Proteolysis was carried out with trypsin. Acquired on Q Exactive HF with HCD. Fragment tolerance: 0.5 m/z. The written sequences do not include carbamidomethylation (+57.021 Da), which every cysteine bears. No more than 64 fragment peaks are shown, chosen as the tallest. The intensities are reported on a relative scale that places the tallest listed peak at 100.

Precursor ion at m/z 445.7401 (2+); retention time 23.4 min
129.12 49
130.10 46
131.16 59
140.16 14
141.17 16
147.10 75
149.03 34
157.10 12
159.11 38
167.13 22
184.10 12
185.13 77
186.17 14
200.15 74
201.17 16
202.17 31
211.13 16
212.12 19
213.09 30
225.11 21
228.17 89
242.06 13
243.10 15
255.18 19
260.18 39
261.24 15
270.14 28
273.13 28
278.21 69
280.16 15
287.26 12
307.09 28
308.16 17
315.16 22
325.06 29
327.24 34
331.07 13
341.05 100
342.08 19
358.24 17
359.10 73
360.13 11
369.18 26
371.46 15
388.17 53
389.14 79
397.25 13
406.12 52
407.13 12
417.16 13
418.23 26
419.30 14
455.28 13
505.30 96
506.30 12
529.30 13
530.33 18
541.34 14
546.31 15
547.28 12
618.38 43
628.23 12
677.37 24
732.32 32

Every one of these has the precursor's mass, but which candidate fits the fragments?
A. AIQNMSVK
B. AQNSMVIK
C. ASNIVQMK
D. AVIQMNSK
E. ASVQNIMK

C, that is, ASNIVQMK. The counts of b and y ions that match are 2 for A, 4 for B, 8 for C, 1 for D and 5 for E.

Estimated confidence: 99%
Explained peaks:
ion	m/z
y1 +K	147.10
y2 +M	278.21
y3 +Q	406.12
y4 +V	505.30
y5 +I	618.38
y6 +N	732.32
b2 +AS	159.11
b3 +N	273.13
y1-H2O	129.12
y2-H2O	260.18
y3-H2O	388.17
b2-H2O	141.17
b3-H2O	255.18
b4-NH3	369.18
a2	131.16
y3+i	407.13
y4+i	506.30